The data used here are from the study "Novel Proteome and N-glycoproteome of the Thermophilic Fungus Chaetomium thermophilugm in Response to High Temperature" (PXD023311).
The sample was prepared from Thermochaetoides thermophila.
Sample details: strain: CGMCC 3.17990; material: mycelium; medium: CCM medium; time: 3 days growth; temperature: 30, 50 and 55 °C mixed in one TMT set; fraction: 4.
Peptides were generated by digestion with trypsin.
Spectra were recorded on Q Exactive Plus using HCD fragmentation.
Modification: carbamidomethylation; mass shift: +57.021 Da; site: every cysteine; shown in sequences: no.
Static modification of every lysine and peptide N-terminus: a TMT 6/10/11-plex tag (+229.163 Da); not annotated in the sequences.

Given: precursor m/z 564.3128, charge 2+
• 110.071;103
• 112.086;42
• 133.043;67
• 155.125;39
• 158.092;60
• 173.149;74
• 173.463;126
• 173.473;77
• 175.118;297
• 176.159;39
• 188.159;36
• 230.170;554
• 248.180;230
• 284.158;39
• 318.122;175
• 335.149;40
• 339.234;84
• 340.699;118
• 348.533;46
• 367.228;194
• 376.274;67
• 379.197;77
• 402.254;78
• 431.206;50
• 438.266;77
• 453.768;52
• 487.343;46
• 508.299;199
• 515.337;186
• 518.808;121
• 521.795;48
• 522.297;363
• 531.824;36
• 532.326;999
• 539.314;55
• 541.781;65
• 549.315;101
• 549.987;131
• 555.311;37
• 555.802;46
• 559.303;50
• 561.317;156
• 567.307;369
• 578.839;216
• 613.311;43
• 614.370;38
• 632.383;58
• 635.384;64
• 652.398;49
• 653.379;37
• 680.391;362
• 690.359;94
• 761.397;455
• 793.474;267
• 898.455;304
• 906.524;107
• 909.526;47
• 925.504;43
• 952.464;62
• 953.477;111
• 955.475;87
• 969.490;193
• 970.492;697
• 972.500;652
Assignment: HAELLCR 99%
Molecular formula: C45[13C]4H83N14[15N]O13S
Calculated mass: 1126.6120 Da
Precursor mass error: -0.8 ppm
Intensity explained: 38%
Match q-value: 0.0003
Protein match: Nucleoporin NUP170 (NUP170, G0S7B6)
Species: Chaetomium thermophilum
Observed mass: 1126.611 Da
Matched peaks:
* 110.071 = immonium H
* 112.086 = immonium R-NH3
* 133.043 = immonium C(cam)
* 158.092 = y1-NH3
* 175.118 = y1
* 230.170 = tag ion
* 318.122 = y2-NH3
* 335.149 = y2
* 339.234 = a1
* 340.699 = b4++
* 367.228 = b1
* 431.206 = y3-NH3
* 438.266 = b2
* 539.314 = a3
* 555.311 = parent-H2O++
* 555.802 = parent-NH3++
* 561.317 = y4
* 567.307 = b3
* 652.398 = a4
* 680.391 = b4
* 690.359 = y5
* 761.397 = y6
* 793.474 = b5